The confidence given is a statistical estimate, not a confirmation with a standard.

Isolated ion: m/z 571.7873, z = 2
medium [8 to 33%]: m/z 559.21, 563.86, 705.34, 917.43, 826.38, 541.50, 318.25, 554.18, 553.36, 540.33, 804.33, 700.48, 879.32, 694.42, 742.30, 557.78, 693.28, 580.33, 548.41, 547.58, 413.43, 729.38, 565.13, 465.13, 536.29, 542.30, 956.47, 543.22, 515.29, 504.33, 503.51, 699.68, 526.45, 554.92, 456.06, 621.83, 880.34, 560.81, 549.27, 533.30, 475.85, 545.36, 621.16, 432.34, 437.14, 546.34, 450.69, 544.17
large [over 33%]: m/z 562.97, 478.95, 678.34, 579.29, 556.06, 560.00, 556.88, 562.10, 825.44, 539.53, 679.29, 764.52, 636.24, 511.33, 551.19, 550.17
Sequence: GEMFVFKER
Probability correct: 99%
Calculated mass: 1141.5590 Da
Precursor mass error: +0.9 ppm
Explained intensity: 33%
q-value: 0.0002
From protein: Matrix metalloproteinase-14 (Mmp14, P53690)
Protein positions: 331-339
Protein's organism: Mus musculus
Measured neutral mass: 1141.560 Da
Labelled peaks:
| m/z | ion |
|---|---|
| 413.43 | y6++ |
| 432.34 | y3+ |
| 465.13 | b4+ |
| 478.95 | y7++ |
| 562.97 | prec-H2O++ |
| 579.29 | y4+ |
| 580.33 | y4+ isotope |
| 678.34 | y5+ |
| 679.29 | y5+ isotope |
| 693.28 | b6-H2O+ |
| 825.44 | y6+ |
| 826.38 | y6+ isotope |
| 956.47 | y7+ |

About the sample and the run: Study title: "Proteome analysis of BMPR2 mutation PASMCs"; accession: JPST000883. Organism(s): Mus musculus. Conditions of this sample: material: pulmonary artery smooth muscle cells; genotype: BMPR2 mutant, PERK conditional knockout; treatment: hypoxia. Protease: trypsin. Which instrument? Orbitrap Fusion ETD. Fragment tolerance: 0.5 m/z.